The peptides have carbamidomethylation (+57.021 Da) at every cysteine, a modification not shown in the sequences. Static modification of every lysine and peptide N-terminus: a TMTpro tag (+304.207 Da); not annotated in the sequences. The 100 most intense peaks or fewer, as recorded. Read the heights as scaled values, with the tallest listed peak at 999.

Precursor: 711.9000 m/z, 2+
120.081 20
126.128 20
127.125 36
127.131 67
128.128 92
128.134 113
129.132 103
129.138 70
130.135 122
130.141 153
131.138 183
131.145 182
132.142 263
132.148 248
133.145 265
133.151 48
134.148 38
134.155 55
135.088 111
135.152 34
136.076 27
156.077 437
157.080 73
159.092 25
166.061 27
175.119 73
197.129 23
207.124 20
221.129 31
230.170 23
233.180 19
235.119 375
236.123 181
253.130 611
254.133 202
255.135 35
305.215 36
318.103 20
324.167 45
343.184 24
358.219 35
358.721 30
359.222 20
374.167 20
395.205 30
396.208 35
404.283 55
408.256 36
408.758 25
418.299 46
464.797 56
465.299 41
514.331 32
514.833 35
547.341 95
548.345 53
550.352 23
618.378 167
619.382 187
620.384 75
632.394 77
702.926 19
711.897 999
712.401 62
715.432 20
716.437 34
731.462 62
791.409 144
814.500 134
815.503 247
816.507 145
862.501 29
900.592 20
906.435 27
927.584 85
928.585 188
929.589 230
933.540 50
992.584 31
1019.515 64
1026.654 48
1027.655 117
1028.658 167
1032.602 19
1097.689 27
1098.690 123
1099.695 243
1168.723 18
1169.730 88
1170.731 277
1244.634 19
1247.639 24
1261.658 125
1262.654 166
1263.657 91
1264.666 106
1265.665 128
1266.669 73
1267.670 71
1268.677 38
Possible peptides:
1) VLDVMAVSER - fairly confident
Modified residues: only the fixed ones; Chemical formula: C55[13C]7H108N14[15N]2O19S; Theoretical neutral mass: 1421.7873 Da; Precursor error: -1.3 ppm; Intensity explained: 37%; Bonds covered: 8 of 9; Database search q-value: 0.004; Protein's organism: Mus musculus; Observed mass: 1421.785 Da; Residues whose order the peaks leave open: S8-E9
Peak annotations: 175.119 y1 +R, 791.409 y7, 396.208 y7 2+, 906.435 y8 +D, 1019.515 y9 +L, 404.283 b1 +V, 632.394 b3 +LD, 731.462 b4 +V, 862.501 b5 +M, 933.540 b6 +A, 1032.602 b7 +V, 374.167 y3-NH3, 711.897 prec 2+, 305.215 intact tag, 126.128 reporter ion, 127.125 reporter ion, 127.131 reporter ion, 128.128 reporter ion, 128.134 reporter ion, 129.132 reporter ion, 129.138 reporter ion, 130.135 reporter ion, 130.141 reporter ion, 131.138 reporter ion, 131.145 reporter ion, 132.142 reporter ion, 132.148 reporter ion, 133.145 reporter ion, 133.151 reporter ion, 134.148 reporter ion, 134.155 reporter ion, 135.152 reporter ion, 712.401 prec 2+ 13C

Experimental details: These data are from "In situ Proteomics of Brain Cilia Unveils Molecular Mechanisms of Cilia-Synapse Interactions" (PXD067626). This sample is of Mus musculus origin. Sample conditions: extract: streptavidin-enriched biotinylated proteins; fraction: fraction 6. Peptides were produced with trypsin as the protease. The experiment used HCD for fragmentation.